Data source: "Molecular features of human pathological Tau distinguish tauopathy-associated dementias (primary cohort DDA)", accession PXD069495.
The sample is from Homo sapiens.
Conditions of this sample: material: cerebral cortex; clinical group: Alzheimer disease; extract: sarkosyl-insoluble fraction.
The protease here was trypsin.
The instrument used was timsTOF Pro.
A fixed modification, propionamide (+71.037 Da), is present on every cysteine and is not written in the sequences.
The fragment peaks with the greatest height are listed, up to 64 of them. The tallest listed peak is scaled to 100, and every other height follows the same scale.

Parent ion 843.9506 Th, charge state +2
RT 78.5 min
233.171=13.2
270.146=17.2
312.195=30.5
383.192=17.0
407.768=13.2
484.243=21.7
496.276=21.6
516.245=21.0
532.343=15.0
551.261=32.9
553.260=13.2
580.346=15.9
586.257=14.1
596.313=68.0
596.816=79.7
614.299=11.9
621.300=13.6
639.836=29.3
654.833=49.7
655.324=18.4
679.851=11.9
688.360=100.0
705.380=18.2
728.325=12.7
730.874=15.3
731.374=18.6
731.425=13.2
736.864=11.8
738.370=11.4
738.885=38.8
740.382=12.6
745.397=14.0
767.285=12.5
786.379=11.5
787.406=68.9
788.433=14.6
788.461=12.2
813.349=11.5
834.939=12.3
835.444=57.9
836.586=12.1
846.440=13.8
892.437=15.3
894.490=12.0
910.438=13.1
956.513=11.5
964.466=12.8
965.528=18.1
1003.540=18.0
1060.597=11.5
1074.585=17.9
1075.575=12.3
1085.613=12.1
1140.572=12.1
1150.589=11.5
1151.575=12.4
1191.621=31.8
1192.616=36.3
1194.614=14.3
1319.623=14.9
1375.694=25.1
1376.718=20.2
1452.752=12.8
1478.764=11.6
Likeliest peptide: LPTPSPEAYQAMLLR
Probability correct: 99%
Other contenders: nothing close
Mods: none
Elemental formula: C76H123N19O22S
Error: +3.3 ppm
Cleavages seen: 8 of 14
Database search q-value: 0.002
Termini: one end was not made by the enzyme
Peak identities: {"b3": 312.195, "PTPS internal": 383.192, "b5": 496.276, "y10++": 596.313, "y10++ isotope": 596.816, "y11++": 639.836, "y12-NH3++": 679.851, "y12++": 688.360, "y6": 731.425, "y13++": 738.885, "y14++": 787.406, "prec-H2O++": 834.939, "prec-NH3++": 835.444, "y7": 894.490, "y8": 965.528, "y10": 1191.621, "y10 isotope": 1192.616, "y12": 1375.694}